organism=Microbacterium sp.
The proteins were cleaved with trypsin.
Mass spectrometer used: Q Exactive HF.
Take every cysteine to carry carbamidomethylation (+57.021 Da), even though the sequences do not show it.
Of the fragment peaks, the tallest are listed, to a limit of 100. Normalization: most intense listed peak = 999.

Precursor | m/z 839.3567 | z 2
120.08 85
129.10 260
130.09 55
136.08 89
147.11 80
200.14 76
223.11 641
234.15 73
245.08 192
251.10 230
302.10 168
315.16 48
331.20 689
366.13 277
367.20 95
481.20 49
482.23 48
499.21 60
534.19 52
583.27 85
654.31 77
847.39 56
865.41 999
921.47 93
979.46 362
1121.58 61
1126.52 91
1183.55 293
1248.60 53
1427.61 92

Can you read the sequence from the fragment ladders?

Precursor m/z = 839.3567, charge = 2+, neutral mass = 1676.699 Da.

y series (read from the C-terminus; start 19.018, water plus a proton):
y1 147.11: +128.09 = K
y3 367.20: +220.09 = a gap (could be G + Y, in either order)
y4 482.23: +115.03 = D
y5 583.27: +101.04 = T
y6 654.31: +71.04 = A
y8 865.41: +211.10 = a gap (could be N + P, in either order)
y9 979.46: +114.05 = N
y10 1126.52: +147.06 = F
y11 1183.55: +57.03 = G
y13 1427.61: +244.06 = a gap (could be D + E, in either order)
Beyond the last y ion, up to the whole peptide (MH+): 250.10 = a gap (could be S + Y, in either order)

The b ions, taken from the N-terminus, build up from a proton (1.007):
b2 251.10: +250.09 = a gap (could be S + Y, in either order)
b3 366.13: +115.03 = D

The complement of y 1183.55 lies 129.03 from b 366.13: E

What the steps support is [gap 250.09]DEGFN[gap 211.10]ATD[gap 220.09]K; they leave the rest open.

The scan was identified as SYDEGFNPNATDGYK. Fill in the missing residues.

The gap of 250.09 is SY, calculated 250.095.
The gap of 211.10 is PN, calculated 211.096.
The gap of 220.09 is GY, calculated 220.085.
The whole peptide comes to 1676.695 Da, against 1676.699 measured.

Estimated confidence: confident, 99%
Peak annotations:
147.11: y1
367.20: y3
482.23: y4
583.27: y5
654.31: y6
865.41: y8
979.46: y9
1126.52: y10
1183.55: y11
1427.61: y13
251.10: b2
366.13: b3
129.10: y1-H2O
130.09: y1-NH3
847.39: y8-H2O
534.19: b5-H2O
223.11: a2
245.08: int. DE
302.10: int. DEG
499.21: int. PNATD
120.08: Imm-F
136.08: Imm-Y